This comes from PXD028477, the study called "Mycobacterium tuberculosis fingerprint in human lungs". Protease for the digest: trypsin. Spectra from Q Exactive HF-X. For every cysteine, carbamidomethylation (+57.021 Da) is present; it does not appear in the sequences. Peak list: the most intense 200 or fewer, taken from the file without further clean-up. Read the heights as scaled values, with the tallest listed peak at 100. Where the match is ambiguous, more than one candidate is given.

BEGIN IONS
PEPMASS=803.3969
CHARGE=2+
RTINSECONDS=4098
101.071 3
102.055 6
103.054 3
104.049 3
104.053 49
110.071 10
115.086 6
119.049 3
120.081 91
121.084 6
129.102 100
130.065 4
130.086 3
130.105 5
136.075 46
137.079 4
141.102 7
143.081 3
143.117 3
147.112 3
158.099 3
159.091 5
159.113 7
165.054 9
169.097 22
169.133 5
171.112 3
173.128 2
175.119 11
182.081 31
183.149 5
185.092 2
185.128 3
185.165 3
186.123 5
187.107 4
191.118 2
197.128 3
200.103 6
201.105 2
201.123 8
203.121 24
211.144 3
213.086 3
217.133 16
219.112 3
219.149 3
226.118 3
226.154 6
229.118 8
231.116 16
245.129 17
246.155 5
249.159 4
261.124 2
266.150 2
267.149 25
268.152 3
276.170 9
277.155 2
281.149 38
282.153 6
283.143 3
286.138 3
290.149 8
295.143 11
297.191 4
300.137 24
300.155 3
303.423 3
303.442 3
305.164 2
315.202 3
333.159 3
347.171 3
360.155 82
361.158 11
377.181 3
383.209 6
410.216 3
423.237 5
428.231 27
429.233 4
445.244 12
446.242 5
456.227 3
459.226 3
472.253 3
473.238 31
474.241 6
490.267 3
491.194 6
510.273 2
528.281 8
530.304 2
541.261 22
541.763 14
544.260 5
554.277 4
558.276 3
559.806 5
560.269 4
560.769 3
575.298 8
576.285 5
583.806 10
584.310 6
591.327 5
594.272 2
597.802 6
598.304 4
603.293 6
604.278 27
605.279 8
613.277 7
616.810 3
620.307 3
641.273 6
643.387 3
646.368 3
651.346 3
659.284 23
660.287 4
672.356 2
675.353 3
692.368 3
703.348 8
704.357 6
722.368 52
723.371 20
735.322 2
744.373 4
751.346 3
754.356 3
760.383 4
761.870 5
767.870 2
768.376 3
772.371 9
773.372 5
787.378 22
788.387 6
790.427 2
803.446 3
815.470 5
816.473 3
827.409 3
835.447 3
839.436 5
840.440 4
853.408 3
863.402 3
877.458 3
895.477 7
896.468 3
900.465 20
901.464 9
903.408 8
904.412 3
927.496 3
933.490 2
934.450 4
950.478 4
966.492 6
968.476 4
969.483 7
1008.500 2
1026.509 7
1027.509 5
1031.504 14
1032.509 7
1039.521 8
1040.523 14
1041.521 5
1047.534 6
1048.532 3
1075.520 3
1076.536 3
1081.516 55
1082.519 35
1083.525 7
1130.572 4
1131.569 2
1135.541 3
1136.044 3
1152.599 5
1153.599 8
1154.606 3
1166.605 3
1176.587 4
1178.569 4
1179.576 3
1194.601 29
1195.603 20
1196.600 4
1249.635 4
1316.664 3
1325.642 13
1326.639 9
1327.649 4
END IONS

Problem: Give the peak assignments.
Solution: 182.08 = y1 +Y, 281.15 = y2 +V, 295.14 = b2 +FF, 423.24 = b3 +K, 591.33 = b5 +PA, 722.37 = b6 +M, 410.22 = b7++ +P, 966.49 = b8 +F, 1081.52 = b9 +D, 541.26 = b9++, 1194.60 = b10 +L, 597.80 = b10++, 1325.64 = b11 +M, 1176.59 = b10-H2O, 267.15 = a2, 1166.61 = a10, 297.19 = int(KPA), 300.14 = int(PAM), 360.16 = int(PFD), 428.23 = int(KPAM), 459.23 = int(DLMV), 473.24 = int(PFDL), 491.19 = int(MPFD), 544.26 = int(PAMPF), 604.28 = int(PFDLM), 659.28 = int(PAMPFD), 703.35 = int(PFDLMV), 104.05 = immonium M, 120.08 = immonium F, 136.08 = immonium Y, 121.08 = immonium F M+1, 137.08 = immonium Y M+1, 268.15 = a2 M+1, 282.15 = y2 M+1, 361.16 = int(PFD) M+1, 429.23 = int(KPAM) M+1, 474.24 = int(PFDL) M+1, 541.76 = b9++ M+1, 598.30 = b10++ M+1, 605.28 = int(PFDLM) M+1, 660.29 = int(PAMPFD) M+1, 704.36 = int(PFDLMV) M+1, 723.37 = b6 M+1, 1082.52 = b9 M+1, 1083.53 = b9 M+2, 1195.60 = b10 M+1, 1196.60 = b10 M+2, 1326.64 = b11 M+1, 1327.65 = b11 M+2

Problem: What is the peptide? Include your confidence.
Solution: FFKPAMPFDLMVY (very high)

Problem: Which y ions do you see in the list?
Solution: y1 and y2.

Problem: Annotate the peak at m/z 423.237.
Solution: At m/z 423.237 the ion is b3, which denotes the first 3 residues (FFK), charge 1+.

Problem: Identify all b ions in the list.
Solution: b2, b3, b5, b6, b7, b8, b9, b10 and b11.

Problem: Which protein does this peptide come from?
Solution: Complement C3 (C3, Q2UVX4, Bos taurus), residues 362 to 374.